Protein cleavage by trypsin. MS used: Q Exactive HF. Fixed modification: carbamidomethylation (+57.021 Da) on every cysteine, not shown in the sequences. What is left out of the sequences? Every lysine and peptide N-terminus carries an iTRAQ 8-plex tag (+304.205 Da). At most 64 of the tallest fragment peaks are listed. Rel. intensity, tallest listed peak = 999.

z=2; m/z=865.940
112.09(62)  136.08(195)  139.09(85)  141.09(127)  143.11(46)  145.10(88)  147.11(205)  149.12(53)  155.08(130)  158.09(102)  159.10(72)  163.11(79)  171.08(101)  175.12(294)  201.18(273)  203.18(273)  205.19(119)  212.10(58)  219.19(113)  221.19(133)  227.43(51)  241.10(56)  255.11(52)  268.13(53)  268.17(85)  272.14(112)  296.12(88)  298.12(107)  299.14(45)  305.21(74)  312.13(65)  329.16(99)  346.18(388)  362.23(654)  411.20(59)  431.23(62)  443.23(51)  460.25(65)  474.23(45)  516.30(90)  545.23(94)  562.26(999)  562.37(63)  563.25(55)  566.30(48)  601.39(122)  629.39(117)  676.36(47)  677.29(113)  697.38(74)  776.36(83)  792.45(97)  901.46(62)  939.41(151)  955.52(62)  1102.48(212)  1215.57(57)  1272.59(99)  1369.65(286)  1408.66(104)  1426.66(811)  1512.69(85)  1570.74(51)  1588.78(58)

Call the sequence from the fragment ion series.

Precursor m/z 865.940, charge 2+, neutral mass 1729.865 Da.

y ions read from the C-terminal end; the starting point is water plus a proton (19.018):
y1 175.12: +156.10 = R
y3 346.18: +171.06 = a gap that could be G + N
y5 562.26: +216.08 = a gap that could be D + T, or E + S
y6 677.29: +115.03 = D
y7 776.36: +99.07 = V
y8 939.41: +163.05 = Y
y9 1102.48: +163.07 = Y
y10 1215.57: +113.09 = L/I
y11 1272.59: +57.02 = G
y12 1369.65: +97.06 = P
MH+ minus the last y ion: 361.22 = G with the terminal +304.21

b fragments, read from the N-terminus, starting with one proton (1.007):
b1 362.23: +361.22 = G with the terminal +304.21
b3 516.30: +154.07 = a gap that could be G + P
b4 629.39: +113.09 = L/I
b5 792.45: +163.06 = Y
b6 955.52: +163.07 = Y

What the steps support is GPGLYYVD[gap 216.08][gap 171.06]R; they leave the rest open. L = Leu or Ile.

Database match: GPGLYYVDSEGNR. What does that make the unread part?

216.08 = SE (calculated 216.075)
171.06 = GN (calculated 171.064)
Total: 1729.858 Da calculated, 1729.865 Da from the precursor.

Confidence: 90%
Identified fragments: y1 at 175.12, y3 at 346.18, y5 at 562.26, y6 at 677.29, y7 at 776.36, y8 at 939.41, y9 at 1102.48, y10 at 1215.57, y11 at 1272.59, y12 at 1369.65, b1 at 362.23, b3 at 516.30, b4 at 629.39, b5 at 792.45, b6 at 955.52, y1-NH3 at 158.09, y2-NH3 at 272.14, y3-NH3 at 329.16, y5-NH3 at 545.23, a4 at 601.39, int(PG) at 155.08, int(PGL) at 268.17, int(PGLY) at 431.23, immonium R-NH3 at 112.09, immonium Y at 136.08